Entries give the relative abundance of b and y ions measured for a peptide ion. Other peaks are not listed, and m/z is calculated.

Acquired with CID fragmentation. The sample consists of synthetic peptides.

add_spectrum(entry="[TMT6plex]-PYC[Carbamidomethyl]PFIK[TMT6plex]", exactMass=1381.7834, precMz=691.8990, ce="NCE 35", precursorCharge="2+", peakList={
    376.276: (40, "y(1)"),
    447.259: (2, "y(5)²⁺"),
    489.360: (17, "y(2)"),
    490.286: (29, "b(2)"),
    636.428: (8, "y(3)"),
    650.317: (56, "b(3)"),
    733.481: (100, "y(4)"),
    747.370: (2, "b(4)"),
    893.512: (34, "y(5)"),
    894.438: (34, "b(5)"),
    1007.522: (27, "b(6)"),
    1056.575: (10, "y(6)")
})

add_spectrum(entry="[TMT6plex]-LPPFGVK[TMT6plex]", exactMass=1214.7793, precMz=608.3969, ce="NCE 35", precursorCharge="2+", peakList={
    343.254: (43, "b(1)"),
    376.276: (7, "y(1)"),
    388.747: (7, "y(5)²⁺"),
    437.273: (95, "y(6)²⁺"),
    440.307: (2, "b(2)"),
    475.344: (2, "y(2)"),
    532.366: (7, "y(3)"),
    679.434: (6, "y(4)"),
    684.428: (1, "b(4)"),
    776.487: (9, "y(5)"),
    840.518: (2, "b(6)"),
    873.540: (100, "y(6)")
})

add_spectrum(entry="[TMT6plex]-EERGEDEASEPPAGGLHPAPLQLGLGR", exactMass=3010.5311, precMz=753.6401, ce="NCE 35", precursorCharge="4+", peakList={
    345.224: (1, "y(3)"),
    351.193: (1, "b(4)²⁺"),
    359.213: (2, "b(1)"),
    402.246: (3, "y(4)"),
    415.714: (5, "b(5)²⁺"),
    424.591: (2, "y(12)³⁺"),
    427.266: (6, "y(8)²⁺"),
    473.227: (27, "b(6)²⁺"),
    488.255: (2, "b(2)"),
    511.311: (6, "y(10)²⁺"),
    515.330: (2, "y(5)"),
    537.749: (6, "b(7)²⁺"),
    550.986: (2, "y(17)³⁺"),
    573.267: (4, "b(8)²⁺"),
    579.841: (6, "y(11)²⁺"),
    616.783: (3, "b(9)²⁺"),
    623.011: (2, "y(19)³⁺"),
    636.383: (2, "y(12)²⁺"),
    643.389: (4, "y(6)"),
    644.357: (3, "b(3)"),
    664.893: (60, "y(13)²⁺"),
    681.305: (27, "b(10)²⁺"),
    689.704: (1, "y(21)³⁺"),
    693.404: (5, "y(14)²⁺"),
    696.666: (7, "b(18)³⁺"),
    701.378: (3, "b(4)"),
    720.345: (27, "b(19)³⁺"),
    728.923: (3, "y(15)²⁺"),
    729.831: (9, "b(11)²⁺"),
    771.061: (2, "y(23)³⁺"),
    777.449: (4, "y(16)²⁺"),
    778.357: (2, "b(12)²⁺"),
    790.391: (4, "b(21)³⁺"),
    813.876: (6, "b(13)²⁺"),
    825.976: (23, "y(17)²⁺"),
    830.421: (2, "b(5)"),
    833.077: (3, "b(22)³⁺"),
    842.387: (6, "b(14)²⁺"),
    853.525: (28, "y(8)"),
    870.897: (49, "b(15)²⁺"),
    885.116: (4, "y(26)³⁺"),
    889.779: (4, "b(24)³⁺"),
    890.497: (3, "y(18)²⁺"),
    924.562: (8, "y(9)"),
    927.439: (100, "b(16)²⁺"),
    934.013: (4, "y(19)²⁺"),
    945.448: (6, "b(6)"),
    946.480: (3, "b(26)³⁺"),
    969.531: (6, "y(20)²⁺"),
    995.969: (16, "b(17)²⁺"),
    1021.615: (97, "y(10)"),
    1034.053: (17, "y(21)²⁺"),
    1074.490: (1, "b(7)"),
    1080.014: (2, "b(19)²⁺"),
    1091.566: (2, "y(22)²⁺"),
    1145.527: (1, "b(8)"),
    1158.674: (3, "y(11)"),
    1361.602: (9, "b(10)")
})

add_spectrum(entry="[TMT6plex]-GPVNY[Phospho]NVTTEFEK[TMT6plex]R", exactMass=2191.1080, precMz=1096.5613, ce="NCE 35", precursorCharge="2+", peakList={
    483.313: (6, "b(3)"),
    532.377: (21, "y(2)"),
    597.356: (4, "b(4)"),
    619.851: (2, "y(8)²⁺"),
    661.419: (4, "y(3)"),
    808.488: (20, "y(4)"),
    840.385: (4, "b(5)"),
    855.409: (2, "y(11)²⁺"),
    904.943: (9, "y(12)²⁺"),
    937.530: (7, "y(5)"),
    953.469: (18, "y(13)²⁺"),
    954.428: (8, "b(6)"),
    1009.505: (13, "b(13)²⁺"),
    1038.578: (100, "y(6)"),
    1053.497: (28, "b(7)"),
    1139.626: (10, "y(7)"),
    1154.544: (2, "b(8)"),
    1238.694: (6, "y(8)"),
    1255.592: (1, "b(9)"),
    1352.737: (3, "y(9)"),
    1384.635: (6, "b(10)"),
    1531.703: (2, "b(11)"),
    1595.767: (2, "y(10)"),
    1660.746: (10, "b(12)"),
    1709.810: (3, "y(11)"),
    1808.878: (2, "y(12)"),
    1905.931: (2, "y(13)")
})

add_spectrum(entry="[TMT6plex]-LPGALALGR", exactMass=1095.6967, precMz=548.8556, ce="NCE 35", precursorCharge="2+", peakList={
    175.119: (2, "y(1)"),
    343.254: (47, "b(1)"),
    377.732: (2, "y(8)²⁺"),
    416.262: (1, "y(4)"),
    529.346: (1, "y(5)"),
    568.366: (3, "b(4)"),
    657.404: (2, "y(7)"),
    681.450: (5, "b(5)"),
    752.487: (10, "b(6)"),
    754.457: (100, "y(8)"),
    865.571: (5, "b(7)"),
    922.592: (5, "b(8)")
})

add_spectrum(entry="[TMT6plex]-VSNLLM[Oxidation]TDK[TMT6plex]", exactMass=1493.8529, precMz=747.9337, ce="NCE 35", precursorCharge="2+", peakList={
    329.239: (14, "b(1)"),
    376.276: (100, "y(1)"),
    643.398: (29, "b(4)"),
    756.482: (14, "b(5)"),
    1119.592: (86, "b(8)"),
    1166.629: (29, "y(8)")
})

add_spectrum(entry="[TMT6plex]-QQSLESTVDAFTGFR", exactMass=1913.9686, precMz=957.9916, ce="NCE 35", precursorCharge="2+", peakList={
    358.229: (10, "b(1)"),
    379.209: (1, "y(3)"),
    480.257: (3, "y(4)"),
    486.287: (11, "b(2)"),
    573.319: (11, "b(3)"),
    627.325: (5, "y(5)"),
    686.403: (11, "b(4)"),
    698.362: (100, "y(6)"),
    813.389: (8, "y(7)"),
    815.446: (28, "b(5)"),
    902.478: (7, "b(6)"),
    912.457: (5, "y(8)"),
    1003.526: (6, "b(7)"),
    1013.505: (5, "y(9)"),
    1100.537: (23, "y(10)"),
    1102.594: (7, "b(8)"),
    1217.621: (79, "b(9)"),
    1229.580: (15, "y(11)"),
    1288.658: (8, "b(10)"),
    1342.664: (9, "y(12)"),
    1429.696: (15, "y(13)"),
    1435.727: (6, "b(11)"),
    1536.774: (3, "b(12)"),
    1557.754: (10, "y(14)"),
    1593.796: (1, "b(13)"),
    1740.864: (4, "b(14)")
})

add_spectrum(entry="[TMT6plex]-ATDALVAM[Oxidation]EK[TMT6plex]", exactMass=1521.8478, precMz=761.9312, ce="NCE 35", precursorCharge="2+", peakList={
    376.276: (25, "y(1)"),
    517.282: (100, "b(3)"),
    588.319: (25, "b(4)"),
    701.403: (38, "b(5)"),
    723.391: (25, "y(4)"),
    800.472: (38, "b(6)"),
    822.459: (12, "y(5)"),
    871.509: (25, "b(7)"),
    1006.580: (62, "y(7)")
})

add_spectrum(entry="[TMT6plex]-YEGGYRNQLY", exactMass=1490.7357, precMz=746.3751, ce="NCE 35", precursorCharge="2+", peakList={
    295.165: (3, "y(2)"),
    393.234: (23, "b(1)"),
    457.230: (3, "y(7)²⁺"),
    478.245: (29, "b(6)²⁺"),
    522.276: (52, "b(2)"),
    535.267: (15, "b(7)²⁺"),
    579.298: (9, "b(3)"),
    599.296: (98, "b(8)²⁺"),
    636.319: (22, "b(4)"),
    655.838: (100, "b(9)²⁺"),
    693.368: (7, "y(5)"),
    799.382: (34, "b(5)"),
    856.431: (3, "y(6)"),
    913.453: (14, "y(7)"),
    955.484: (9, "b(6)"),
    970.474: (62, "y(8)"),
    1069.526: (2, "b(7)"),
    1099.517: (31, "y(9)"),
    1197.585: (3, "b(8)")
})

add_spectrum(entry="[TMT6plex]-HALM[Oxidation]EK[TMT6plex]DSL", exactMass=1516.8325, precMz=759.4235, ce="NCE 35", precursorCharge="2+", peakList={
    367.229: (13, "b(1)"),
    410.734: (1, "y(5)²⁺"),
    438.266: (11, "b(2)"),
    551.350: (10, "b(3)"),
    592.847: (7, "b(6)²⁺"),
    650.360: (100, "b(7)²⁺"),
    691.419: (10, "y(4)"),
    693.876: (7, "b(8)²⁺"),
    698.386: (3, "b(4)"),
    820.461: (6, "y(5)"),
    827.428: (5, "b(5)"),
    967.497: (5, "y(6)"),
    1080.581: (7, "y(7)"),
    1151.618: (12, "y(8)"),
    1299.713: (4, "b(7)")
})

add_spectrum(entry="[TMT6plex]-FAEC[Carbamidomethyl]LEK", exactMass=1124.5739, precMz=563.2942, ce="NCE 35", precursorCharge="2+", peakList={
    275.139: (1, "y(4)²⁺"),
    276.155: (13, "y(2)"),
    377.239: (11, "b(1)"),
    389.239: (7, "y(3)"),
    448.276: (13, "b(2)"),
    549.270: (39, "y(4)"),
    577.318: (40, "b(3)"),
    678.313: (3, "y(5)"),
    737.349: (60, "b(4)"),
    749.350: (10, "y(6)"),
    850.433: (54, "b(5)"),
    979.476: (100, "b(6)")
})

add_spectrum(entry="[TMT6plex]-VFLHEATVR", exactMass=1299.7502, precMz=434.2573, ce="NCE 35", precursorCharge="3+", peakList={
    175.119: (6, "y(1)"),
    274.187: (2, "y(2)"),
    329.239: (2, "b(1)"),
    363.729: (100, "b(4)²⁺"),
    375.235: (12, "y(3)"),
    413.233: (1, "y(7)²⁺"),
    428.250: (24, "b(5)²⁺"),
    446.272: (58, "y(4)"),
    463.768: (18, "b(6)²⁺"),
    476.307: (18, "b(2)"),
    486.767: (2, "y(8)²⁺"),
    514.292: (4, "b(7)²⁺"),
    563.827: (2, "b(8)²⁺"),
    575.315: (88, "y(5)"),
    589.391: (98, "b(3)"),
    712.374: (6, "y(6)"),
    726.450: (3, "b(4)")
})